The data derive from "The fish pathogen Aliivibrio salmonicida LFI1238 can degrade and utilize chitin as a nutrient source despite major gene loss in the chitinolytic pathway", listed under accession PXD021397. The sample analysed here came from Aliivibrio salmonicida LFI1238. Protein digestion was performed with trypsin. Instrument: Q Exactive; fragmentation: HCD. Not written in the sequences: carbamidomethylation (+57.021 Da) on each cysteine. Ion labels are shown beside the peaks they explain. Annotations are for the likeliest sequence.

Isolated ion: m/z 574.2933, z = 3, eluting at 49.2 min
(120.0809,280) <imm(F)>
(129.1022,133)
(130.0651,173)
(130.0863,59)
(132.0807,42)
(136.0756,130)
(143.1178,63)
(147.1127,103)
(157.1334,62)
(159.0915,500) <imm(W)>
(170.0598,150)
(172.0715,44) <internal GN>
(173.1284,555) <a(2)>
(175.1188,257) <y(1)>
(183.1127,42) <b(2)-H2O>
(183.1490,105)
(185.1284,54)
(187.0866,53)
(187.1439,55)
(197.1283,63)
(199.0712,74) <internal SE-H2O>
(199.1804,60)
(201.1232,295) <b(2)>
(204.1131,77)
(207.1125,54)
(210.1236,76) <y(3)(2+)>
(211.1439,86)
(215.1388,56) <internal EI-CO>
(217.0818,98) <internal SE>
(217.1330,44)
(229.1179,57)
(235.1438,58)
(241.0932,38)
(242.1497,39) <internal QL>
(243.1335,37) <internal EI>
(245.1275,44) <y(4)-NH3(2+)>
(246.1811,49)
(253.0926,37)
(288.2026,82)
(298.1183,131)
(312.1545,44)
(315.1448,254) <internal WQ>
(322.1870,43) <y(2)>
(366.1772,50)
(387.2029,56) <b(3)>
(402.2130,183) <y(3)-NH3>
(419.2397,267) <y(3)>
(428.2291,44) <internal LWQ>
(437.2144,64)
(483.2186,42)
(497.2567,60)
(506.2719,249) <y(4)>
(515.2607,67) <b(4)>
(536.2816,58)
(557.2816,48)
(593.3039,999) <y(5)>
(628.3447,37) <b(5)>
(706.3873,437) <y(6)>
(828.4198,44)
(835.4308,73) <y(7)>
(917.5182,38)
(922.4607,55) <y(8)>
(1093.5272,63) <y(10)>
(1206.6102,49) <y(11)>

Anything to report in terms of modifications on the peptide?
No, nothing to report.

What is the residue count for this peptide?
Residue count: 15.

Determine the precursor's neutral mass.
In daltons, 1719.858, from (m/z − 1.00728) × 3.

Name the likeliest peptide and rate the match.
SLWQLGNSEISSPFR (prob. 99%)

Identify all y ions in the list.
y1, y2, y3, y4, y5, y6, y7, y8, y10 and y11.

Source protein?
Phospholipase A1 (VSAL_I1995, B6EH96), residues 88 to 102.

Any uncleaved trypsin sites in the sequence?
Missed sites: 0.